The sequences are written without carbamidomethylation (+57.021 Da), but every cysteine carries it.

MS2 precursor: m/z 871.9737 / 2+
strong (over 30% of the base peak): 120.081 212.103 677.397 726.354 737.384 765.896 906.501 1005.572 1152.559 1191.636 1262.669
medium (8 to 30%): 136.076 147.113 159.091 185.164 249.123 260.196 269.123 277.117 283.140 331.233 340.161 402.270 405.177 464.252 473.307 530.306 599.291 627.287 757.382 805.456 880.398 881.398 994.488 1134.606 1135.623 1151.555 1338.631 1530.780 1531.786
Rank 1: VLGPNAGEVTQGFAAALK
Conf.: confident
Mass error: -2.0 ppm
Intensity explained: 70%
Bond coverage: 14 of 17
Protein: Thioredoxin reductase 1, cytoplasmic (TXNRD1, Q16881)
Protein's organism: Homo sapiens
Order not shown by the fragments: V1-L2, P4-N5, G12-F13
Labelled peaks:
147.113: y1
260.196: y2
331.233: y3
402.270: y4
473.307: y5
677.397: y7
805.456: y8
906.501: y9
1005.572: y10
1134.606: y11
1191.636: y12
1262.669: y13
737.384: y15^2
1530.780: y16
765.896: y16^2
757.382: y16-17^2
464.252: b5-17
185.164: a2
212.103: internal PN
269.123: internal GPN
283.140: internal PNA
340.161: internal GPNA
120.081: F immonium
1531.786: y16 13C

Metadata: The sample originates from Homo sapiens. Dynamic SILAC proteomics measured protein degradation rates in quiescent human primary fibroblasts that were wild type, ATG5 knockout or ATG7 knockout. Cells were labeled with heavy arginine and lysine for 0 to 6 days to compare basal autophagic flux between genotypes. Conditions of this sample: strain: HCA2-hTert; material: primary fibroblasts; genotype: ATG5 knockout; treatment: heavy SILAC labeling (13C6 Arg, 13C6 Lys); time: 4 days of labeling; medium: SILAC MEM with 15% dialyzed FBS; setting: confluent quiescent culture; fraction: 6. Fragment ions were generated by HCD.